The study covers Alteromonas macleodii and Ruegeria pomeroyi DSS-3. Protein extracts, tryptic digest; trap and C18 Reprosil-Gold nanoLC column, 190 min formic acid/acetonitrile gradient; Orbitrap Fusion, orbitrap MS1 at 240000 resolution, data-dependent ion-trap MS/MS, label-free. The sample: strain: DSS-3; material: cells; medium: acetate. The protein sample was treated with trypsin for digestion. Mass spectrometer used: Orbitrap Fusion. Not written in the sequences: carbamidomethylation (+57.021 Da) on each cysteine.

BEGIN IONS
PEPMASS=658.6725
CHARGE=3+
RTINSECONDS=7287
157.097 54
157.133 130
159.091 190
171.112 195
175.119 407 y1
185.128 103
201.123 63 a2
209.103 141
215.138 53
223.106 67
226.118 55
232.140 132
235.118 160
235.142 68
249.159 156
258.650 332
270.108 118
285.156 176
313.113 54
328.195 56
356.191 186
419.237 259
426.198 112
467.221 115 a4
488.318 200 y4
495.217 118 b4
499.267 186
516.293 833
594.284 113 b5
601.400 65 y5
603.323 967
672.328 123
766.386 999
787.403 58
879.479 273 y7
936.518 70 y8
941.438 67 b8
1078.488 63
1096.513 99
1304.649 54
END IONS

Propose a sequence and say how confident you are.
DIEHVFAEPGDYLVTLR, probability 99%